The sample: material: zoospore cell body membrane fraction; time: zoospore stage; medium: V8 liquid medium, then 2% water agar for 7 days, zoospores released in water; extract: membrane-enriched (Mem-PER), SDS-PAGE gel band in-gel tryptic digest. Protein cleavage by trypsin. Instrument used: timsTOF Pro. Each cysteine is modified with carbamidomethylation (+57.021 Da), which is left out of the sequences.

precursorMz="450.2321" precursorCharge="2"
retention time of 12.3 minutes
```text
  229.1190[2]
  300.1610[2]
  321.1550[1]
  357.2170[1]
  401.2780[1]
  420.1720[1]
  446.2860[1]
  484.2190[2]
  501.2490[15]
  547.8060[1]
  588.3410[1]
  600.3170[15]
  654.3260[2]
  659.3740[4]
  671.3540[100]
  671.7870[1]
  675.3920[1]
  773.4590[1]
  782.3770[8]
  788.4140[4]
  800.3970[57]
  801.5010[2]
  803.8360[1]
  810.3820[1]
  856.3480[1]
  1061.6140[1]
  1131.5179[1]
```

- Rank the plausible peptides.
  VEAVYYR
Assignment confidence: 0.99

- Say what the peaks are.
  y3 (501.25) | y4 (600.32) | y5 (671.35) | y6 (800.40) | b2 (229.12) | y2-17 (321.16) | y3-17 (484.22) | y5-17 (654.33)

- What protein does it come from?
  Uncharacterized protein (L915_13535, W2GF66), residues 1711 to 1717 (other genes whose proteins hold it: 5).

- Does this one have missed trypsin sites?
  It has none.

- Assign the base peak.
  The m/z 671.3540 peak is y5, meaning the last 5 residues (AVYYR), charge 1+.